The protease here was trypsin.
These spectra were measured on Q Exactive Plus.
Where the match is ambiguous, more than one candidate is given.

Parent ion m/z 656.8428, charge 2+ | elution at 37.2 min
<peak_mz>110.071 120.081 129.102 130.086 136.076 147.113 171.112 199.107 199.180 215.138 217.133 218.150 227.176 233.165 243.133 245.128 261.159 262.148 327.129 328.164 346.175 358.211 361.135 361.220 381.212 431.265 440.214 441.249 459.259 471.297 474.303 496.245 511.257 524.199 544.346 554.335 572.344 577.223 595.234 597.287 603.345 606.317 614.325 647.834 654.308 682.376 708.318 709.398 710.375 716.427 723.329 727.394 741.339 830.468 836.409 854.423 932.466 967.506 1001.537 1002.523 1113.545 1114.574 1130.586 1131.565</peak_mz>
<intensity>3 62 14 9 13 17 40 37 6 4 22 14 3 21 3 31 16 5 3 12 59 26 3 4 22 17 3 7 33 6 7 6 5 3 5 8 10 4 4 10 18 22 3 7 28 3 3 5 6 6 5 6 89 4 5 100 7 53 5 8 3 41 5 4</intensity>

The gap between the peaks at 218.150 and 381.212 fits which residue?
The step is 163.062; tyrosine (Y) has residue mass 163.063 and matches it.

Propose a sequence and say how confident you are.
TPFLLSGTDYAK [secure, 99%]

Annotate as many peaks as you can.
120.081 = F immonium, 129.102 = y1-H2O, 130.086 = y1-NH3, 136.076 = Y immonium, 147.113 = y1, 171.112 = a2, 199.107 = b2, 199.180 = int(LL-CO), 217.133 = int(PF-CO), 218.150 = y2, 227.176 = int(LL), 233.165 = int(FL-CO), 245.128 = int(PF), 261.159 = int(FL), 328.164 = b3-H2O, 346.175 = b3, 358.211 = int(PFL), 361.135 = int(SGTD), 381.212 = y3, 431.265 = a4, 441.249 = b4-H2O, 459.259 = b4, 471.297 = int(PFLL), 544.346 = a5, 554.335 = b5-H2O, 572.344 = b5, 597.287 = y5, 606.317 = y11^2, 647.834 = precursor-H2O^2, 654.308 = y6, 723.329 = y7-H2O, 741.339 = y7, 836.409 = y8-H2O, 854.423 = y8, 932.466 = b9, 967.506 = y9, 1114.574 = y10
Apparently also in the isolation window: QKDELIIEGNNIELVSR, 3+, precursor 657.35. Ions: 262.148 = y2, 361.220 = y3, 474.303 = y4, 603.345 = y5, 716.427 = y6, 727.394 = b6, 830.468 = y7, 1001.537 = y9